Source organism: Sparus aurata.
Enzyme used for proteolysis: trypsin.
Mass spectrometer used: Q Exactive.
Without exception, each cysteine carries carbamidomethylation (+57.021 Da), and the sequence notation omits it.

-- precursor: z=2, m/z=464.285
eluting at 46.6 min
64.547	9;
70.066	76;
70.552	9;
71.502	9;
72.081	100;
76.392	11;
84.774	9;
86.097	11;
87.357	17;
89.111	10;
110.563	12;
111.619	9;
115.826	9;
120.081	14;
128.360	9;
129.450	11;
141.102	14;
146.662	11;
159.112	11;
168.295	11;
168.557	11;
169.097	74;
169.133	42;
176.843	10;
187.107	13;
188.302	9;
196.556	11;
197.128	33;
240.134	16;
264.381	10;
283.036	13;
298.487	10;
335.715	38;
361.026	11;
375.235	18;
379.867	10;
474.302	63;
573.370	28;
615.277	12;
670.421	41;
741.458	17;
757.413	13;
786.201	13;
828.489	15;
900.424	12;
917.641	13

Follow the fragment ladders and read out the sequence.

For the precursor at m/z 464.285 in charge state 2+, the neutral mass is 926.555 Da.

y series from the C-terminal end, starting value H2O + H+ (19.018):
y? 375.235: +356.217 = a stretch that the mass alone does not identify
y? 474.302: +99.067 = V
y? 573.370: +99.068 = V
y? 670.421: +97.051 = P
y? 741.458: +71.037 = A
y? 828.489: +87.031 = S
Final y -> MH+: 99.07 = V

Result: VSAPVV(356.217 Da), incomplete where a mass is shown.

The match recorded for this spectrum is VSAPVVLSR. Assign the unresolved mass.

356.217: LSR, 356.217 by calculation
Calculated mass 926.555 Da; observed 926.555 Da.

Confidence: 0.99
Explained peaks: 72.081 (imm. V), 70.066 (imm. P), 169.097 (b2-H2O+), 474.302 (y4+), 169.133 (int. PV-CO), 670.421 (y6+), 335.715 (y6++), 197.128 (int. PV), 573.370 (y5+), 375.235 (y3+), 741.458 (y7+), 240.134 (b3-H2O+), 828.489 (y8+), 187.107 (b2+), 159.112 (a2+), 86.097 (imm. L/I)